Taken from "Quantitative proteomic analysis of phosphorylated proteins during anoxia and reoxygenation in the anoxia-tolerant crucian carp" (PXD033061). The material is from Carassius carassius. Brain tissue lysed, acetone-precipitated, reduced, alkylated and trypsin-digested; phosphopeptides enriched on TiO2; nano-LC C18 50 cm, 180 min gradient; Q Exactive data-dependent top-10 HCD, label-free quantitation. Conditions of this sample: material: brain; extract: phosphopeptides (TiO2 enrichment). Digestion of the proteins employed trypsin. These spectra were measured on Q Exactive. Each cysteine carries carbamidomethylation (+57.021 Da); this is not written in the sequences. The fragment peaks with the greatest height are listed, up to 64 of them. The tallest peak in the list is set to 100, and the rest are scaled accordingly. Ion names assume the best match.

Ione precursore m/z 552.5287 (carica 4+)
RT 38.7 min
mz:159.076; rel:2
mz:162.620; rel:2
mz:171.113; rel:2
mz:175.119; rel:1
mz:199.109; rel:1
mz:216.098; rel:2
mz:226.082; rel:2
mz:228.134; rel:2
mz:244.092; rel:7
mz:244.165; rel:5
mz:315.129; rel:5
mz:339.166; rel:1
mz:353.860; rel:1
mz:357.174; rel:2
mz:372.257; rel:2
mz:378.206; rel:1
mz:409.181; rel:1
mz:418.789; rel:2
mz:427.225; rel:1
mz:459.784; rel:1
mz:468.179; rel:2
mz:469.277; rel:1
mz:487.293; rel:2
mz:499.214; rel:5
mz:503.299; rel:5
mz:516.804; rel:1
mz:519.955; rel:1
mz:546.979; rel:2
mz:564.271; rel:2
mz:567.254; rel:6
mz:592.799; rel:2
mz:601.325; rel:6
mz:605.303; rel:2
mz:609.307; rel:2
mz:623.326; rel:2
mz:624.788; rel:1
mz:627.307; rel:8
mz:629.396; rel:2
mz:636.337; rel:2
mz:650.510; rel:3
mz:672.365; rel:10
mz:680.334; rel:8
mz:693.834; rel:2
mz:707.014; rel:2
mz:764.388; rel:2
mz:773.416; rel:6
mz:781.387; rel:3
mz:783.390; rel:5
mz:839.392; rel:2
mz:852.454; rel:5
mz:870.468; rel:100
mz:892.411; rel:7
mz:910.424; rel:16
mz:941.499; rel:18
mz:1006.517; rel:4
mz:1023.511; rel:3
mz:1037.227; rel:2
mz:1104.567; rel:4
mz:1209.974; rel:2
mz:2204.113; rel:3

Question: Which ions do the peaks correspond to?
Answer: 870.468 -> y8, 941.499 -> y9, 910.424 -> b9, 672.365 -> y6, 627.307 -> int(PTANDK), 680.334 -> b7, 244.092 -> int(NE), 892.411 -> b9-H2O, 773.416 -> y7, 601.325 -> y5, 567.254 -> b6, 852.454 -> y8-H2O, 244.165 -> y2, 499.214 -> int(PTAND), 315.129 -> int(NEA), 781.387 -> b8, 1023.511 -> b10, 159.076 -> b2, 171.113 -> int(PT-CO), 228.134 -> int(LN), 592.799 -> y11++, 468.179 -> b5, 764.388 -> y14++, 226.082 -> int(NE-H2O), 372.257 -> y3, 357.174 -> int(ELN), 487.293 -> y4, 216.098 -> int(NE-CO), 624.788 -> b12-H2O++, 409.181 -> int(DGHV), 469.277 -> y4-H2O, 427.225 -> y8-NH3++, 378.206 -> y7-H2O++, 199.109 -> int(PT), 339.166 -> int(ELN-H2O)

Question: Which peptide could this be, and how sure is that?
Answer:
1) ASDGHVLTELNEAPTANDKPK | 99%

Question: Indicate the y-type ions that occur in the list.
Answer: y2, y3, y4, y5, y6, y7, y8, y9, y11 and y14.

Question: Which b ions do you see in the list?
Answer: b2, b5, b6, b7, b8, b9 and b10.

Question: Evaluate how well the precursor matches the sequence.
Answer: The calculated value is m/z 552.5289, and the resulting error is -0.4 ppm.